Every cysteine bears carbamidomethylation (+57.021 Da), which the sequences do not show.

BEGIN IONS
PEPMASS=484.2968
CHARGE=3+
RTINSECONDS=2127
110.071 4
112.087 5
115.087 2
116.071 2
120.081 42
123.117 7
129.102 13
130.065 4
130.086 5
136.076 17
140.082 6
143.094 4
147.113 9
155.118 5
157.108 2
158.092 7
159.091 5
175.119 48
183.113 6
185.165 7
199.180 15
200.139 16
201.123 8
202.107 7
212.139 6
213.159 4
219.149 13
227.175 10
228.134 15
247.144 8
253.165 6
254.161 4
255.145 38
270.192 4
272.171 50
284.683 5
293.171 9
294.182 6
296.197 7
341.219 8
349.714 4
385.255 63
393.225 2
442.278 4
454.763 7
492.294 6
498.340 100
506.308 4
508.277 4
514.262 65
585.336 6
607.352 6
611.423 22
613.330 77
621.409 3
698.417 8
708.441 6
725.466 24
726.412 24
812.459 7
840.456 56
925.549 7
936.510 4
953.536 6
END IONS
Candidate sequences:
1. IREDVINILIPR (uncertain, 50%)
2. IREDVLNILIPR (uncertain, 50%)
Leucine and isoleucine cannot be told apart here.
Neutral mass: 1449.869 Da
Peak annotations, assuming the first: 175.119 y1, 272.171 y2, 385.255 y3, 498.340 y4, 611.423 y5, 725.466 y6, 270.192 b2, 514.262 b4, 613.330 b5, 726.412 b6, 840.456 b7, 953.536 b8, 157.108 y1-H2O, 158.092 y1-NH3, 254.161 y2-H2O, 255.145 y2-NH3, 708.441 y6-NH3, 253.165 b2-NH3, 936.510 b8-NH3, 585.336 a5, 698.417 a6, 812.459 a7, 925.549 a8, 185.165 int VI-CO, 199.180 int IL-CO, 200.139 int IN-CO, 213.159 int VI, 227.175 int IL, 228.134 int IN, 341.219 int INI, 112.087 imm(R-NH3)

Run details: The proteins were cleaved with trypsin. Data were collected with HCD fragmentation on Q Exactive.